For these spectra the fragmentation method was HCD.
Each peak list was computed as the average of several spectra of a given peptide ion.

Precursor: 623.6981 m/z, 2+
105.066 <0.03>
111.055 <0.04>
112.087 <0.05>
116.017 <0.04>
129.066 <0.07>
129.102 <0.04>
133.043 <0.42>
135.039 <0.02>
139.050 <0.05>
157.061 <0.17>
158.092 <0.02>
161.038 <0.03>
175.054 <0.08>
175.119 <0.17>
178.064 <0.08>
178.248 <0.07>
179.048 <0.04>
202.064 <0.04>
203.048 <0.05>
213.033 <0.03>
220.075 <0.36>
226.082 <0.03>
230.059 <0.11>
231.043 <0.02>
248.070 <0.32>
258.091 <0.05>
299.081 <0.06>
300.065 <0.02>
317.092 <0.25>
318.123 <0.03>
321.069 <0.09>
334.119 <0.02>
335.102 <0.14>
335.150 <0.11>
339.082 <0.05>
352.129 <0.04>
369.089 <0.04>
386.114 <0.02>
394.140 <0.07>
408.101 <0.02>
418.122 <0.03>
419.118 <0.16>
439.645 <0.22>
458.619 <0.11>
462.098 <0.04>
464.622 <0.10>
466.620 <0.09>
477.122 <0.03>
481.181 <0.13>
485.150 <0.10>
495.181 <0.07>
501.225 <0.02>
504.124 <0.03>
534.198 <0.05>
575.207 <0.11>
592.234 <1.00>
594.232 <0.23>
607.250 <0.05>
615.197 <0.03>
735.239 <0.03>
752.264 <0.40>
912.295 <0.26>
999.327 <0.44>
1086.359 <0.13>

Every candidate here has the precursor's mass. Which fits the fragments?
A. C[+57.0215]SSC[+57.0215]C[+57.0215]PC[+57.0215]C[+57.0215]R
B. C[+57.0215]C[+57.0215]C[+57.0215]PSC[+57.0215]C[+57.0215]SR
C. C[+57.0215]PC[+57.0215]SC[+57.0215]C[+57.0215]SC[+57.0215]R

A
Matched b and y ions by option: 10 for A, 3 for B and 5 for C.

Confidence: 99%
Peak annotations:
592.234 y4
999.327 y7
133.043 a1
752.264 y5
220.075 a2
248.070 b2
912.295 y6
317.092 b3-H2O
175.119 y1
335.102 b3
1086.359 y8
230.059 b2-H2O
575.207 y4-NH3
335.150 y2
321.069 internal C[+57.0215]C[+57.0215]
495.181 y3
258.091 internal C[+57.0215]P
112.087 imm R-NH3
318.123 y2-NH3
735.239 y5-NH3
418.122 internal C[+57.0215]C[+57.0215]P
477.122 b4-H2O
158.092 y1-NH3
408.101 internal SC[+57.0215]C[+57.0215]